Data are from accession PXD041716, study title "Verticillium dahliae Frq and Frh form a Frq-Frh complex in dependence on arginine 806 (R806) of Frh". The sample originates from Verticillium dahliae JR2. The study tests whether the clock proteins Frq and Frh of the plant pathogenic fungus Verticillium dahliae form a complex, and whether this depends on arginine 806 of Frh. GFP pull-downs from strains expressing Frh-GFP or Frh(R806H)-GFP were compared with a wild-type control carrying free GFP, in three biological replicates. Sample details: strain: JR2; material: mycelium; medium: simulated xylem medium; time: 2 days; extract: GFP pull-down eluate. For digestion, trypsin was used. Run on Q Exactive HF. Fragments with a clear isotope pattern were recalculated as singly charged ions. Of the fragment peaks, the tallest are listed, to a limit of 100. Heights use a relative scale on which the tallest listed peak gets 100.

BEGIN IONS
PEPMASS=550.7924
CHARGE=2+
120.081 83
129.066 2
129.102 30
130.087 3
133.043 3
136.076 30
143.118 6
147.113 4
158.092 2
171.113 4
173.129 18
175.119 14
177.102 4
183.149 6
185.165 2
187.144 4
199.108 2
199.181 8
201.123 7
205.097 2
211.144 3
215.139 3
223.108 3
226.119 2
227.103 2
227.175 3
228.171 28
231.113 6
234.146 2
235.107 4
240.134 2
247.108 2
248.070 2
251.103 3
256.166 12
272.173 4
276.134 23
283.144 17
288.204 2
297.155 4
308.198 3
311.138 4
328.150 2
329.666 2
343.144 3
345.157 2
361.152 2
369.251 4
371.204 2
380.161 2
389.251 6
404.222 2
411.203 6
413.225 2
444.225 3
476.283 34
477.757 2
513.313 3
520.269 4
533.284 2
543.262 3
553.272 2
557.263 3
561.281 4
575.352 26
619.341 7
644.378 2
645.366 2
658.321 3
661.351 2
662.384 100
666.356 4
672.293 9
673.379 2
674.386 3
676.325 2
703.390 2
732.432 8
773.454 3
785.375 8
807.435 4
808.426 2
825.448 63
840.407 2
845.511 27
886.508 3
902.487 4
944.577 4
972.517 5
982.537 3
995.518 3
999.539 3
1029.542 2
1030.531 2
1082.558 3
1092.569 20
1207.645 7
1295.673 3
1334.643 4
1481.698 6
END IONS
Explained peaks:
imm. F: 120.081
b2: 129.066
imm. Y: 136.076
y1-NH3: 158.092
y1: 175.119
internal GF-CO: 177.102
internal TL-CO: 187.144
internal GF: 205.097
internal TL: 215.139
internal YS-CO: 223.108
internal YS: 251.103
b3: 276.134
internal FY-CO: 283.144
y2: 288.204
internal FY: 311.138
y3: 389.251
y7-H2O(2+): 404.222
y7(2+): 413.225
y4: 476.283
y8-H2O(2+): 477.757
y5: 575.352
y6-H2O: 644.378
y6: 662.384
y7-H2O: 807.435
y7-NH3: 808.426
y7: 825.448
y8: 972.517
y9: 1029.542
Suggested sequence: AGFYSVSTLR [very strong]
Modifications: none | Chemical formula: C50H77N13O15 | Calculated monoisotopic mass: 1099.5662 Da | Bonds covered: 9 of 9